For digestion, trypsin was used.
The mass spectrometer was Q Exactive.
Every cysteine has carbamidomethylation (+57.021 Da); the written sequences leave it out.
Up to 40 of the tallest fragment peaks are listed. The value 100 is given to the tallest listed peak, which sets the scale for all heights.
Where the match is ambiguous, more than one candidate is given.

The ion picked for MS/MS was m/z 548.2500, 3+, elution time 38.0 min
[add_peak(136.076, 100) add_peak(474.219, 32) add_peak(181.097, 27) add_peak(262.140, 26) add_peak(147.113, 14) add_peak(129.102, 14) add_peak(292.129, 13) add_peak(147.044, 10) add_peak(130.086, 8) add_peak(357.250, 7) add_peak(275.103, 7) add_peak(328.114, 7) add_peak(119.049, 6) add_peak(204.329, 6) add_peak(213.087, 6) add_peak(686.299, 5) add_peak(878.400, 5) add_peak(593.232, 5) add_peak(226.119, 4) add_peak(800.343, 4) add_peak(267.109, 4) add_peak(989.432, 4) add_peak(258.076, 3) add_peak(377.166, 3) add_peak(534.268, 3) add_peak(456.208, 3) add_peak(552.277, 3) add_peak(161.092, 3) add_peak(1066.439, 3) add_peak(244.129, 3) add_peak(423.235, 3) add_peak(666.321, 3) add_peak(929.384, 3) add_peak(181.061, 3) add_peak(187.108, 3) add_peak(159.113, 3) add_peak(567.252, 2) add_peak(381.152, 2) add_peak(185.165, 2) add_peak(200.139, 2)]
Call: YQVSVHENPDPDDK (prob. 99%)
PTMs: none; Formula: C70H103N19O27; Monoisotopic mass: 1641.7271 Da; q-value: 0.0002
Assigned peaks:
147.113 → y1
262.140 → y2
377.166 → y3
474.219 → y4
686.299 → y6
800.343 → y7
929.384 → y8
1066.439 → y9
292.129 → b2
129.102 → y1-H2O
130.086 → y1-NH3
244.129 → y2-H2O
456.208 → y4-H2O
275.103 → b2-NH3
159.113 → int VS-CO
187.108 → int VS
213.087 → int PD
267.109 → int HE
328.114 → int DPD
381.152 → int HEN
423.235 → int VSVH
136.076 → imm. Y